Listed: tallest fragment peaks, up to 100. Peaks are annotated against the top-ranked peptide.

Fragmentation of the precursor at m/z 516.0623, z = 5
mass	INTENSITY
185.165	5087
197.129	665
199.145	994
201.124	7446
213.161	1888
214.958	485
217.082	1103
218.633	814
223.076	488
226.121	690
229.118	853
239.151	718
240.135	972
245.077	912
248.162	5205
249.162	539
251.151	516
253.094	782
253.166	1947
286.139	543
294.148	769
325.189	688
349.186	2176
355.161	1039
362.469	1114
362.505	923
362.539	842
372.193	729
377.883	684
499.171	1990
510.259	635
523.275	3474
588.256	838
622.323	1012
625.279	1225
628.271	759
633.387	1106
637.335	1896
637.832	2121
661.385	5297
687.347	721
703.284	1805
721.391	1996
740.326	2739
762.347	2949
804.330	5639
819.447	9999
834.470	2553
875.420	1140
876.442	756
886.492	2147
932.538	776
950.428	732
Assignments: 248.162 y2 +TK; 510.259 y4 +FD; 625.279 y5 +D; 762.347 y6 +H; 875.420 y7 +L; 197.129 b2 +PV; 325.189 b3 +Q; 523.275 b10^2+; 349.186 b10^3+; 637.335 b12^2+ +ID; 218.633 b4-NH3^2+; 286.139 internal DGI; 637.832 b12^2+ 13C
Candidates, best first:
- PVQKPVSHDGIDEEAVLHDFDTK | 90%
Formula: C113H174N30O39; Calculated mass: 2575.2554 Da; Matched intensity: 25%; Bond coverage: 9 of 22; Source protein: Heat shock protein (ddj1, Q54VQ1); Position in protein: 359-381; Taxon: Dictyostelium discoideum; Neutral mass: 2575.275 Da; Order taken from the database: P1-V2, K4-G10, I11-D12, E13-V16, F20-D21, T22-K23

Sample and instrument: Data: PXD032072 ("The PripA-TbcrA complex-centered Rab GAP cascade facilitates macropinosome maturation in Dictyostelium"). The sample analysed here came from Dictyostelium discoideum. Digest: trypsin. Fragmentation was carried out by HCD, with Q Exactive as the instrument.